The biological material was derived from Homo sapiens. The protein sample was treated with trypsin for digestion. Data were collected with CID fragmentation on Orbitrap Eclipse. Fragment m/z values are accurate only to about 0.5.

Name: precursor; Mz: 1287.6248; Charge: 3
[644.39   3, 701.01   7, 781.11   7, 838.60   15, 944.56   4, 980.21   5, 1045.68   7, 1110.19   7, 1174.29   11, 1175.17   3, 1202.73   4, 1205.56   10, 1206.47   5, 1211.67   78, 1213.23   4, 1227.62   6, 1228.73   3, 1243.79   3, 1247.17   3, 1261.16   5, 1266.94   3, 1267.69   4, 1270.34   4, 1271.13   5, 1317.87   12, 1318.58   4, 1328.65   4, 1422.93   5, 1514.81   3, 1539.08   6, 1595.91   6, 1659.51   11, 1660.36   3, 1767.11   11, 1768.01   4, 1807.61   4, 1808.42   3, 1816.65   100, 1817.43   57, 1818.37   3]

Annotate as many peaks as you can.
y11: 1227.62
y12 +T: 1328.65
y14 +GE: 1514.81
b8^2: 644.39
b9^2 +L: 701.01
b10^2 +C(cam): 781.11
b11^2 +D: 838.60
b13^2 +PD: 944.56
b14^2 +A: 980.21
b15^2 +M: 1045.68
b16^2 +E: 1110.19
b17^2 +Q: 1174.29
b18^2 +G: 1202.73
b19^2 +E: 1266.94
b20^2 +T: 1317.87
b22^2 +PL: 1422.93
b24^2 +TM: 1539.08
b26^2 +LQ: 1659.51
b28^2 +SQ: 1767.11
b29^2 +V: 1816.65
y11 13C: 1228.73

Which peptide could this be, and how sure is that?
(tmtpro)-QTRPVQSWLC(cam)DPDAMEQGETPLTMLQSQVPN [0.99]

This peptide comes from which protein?
Cullin-associated NEDD8-dissociated protein 1 (CAND1, Q86VP6), residues 404 to 434.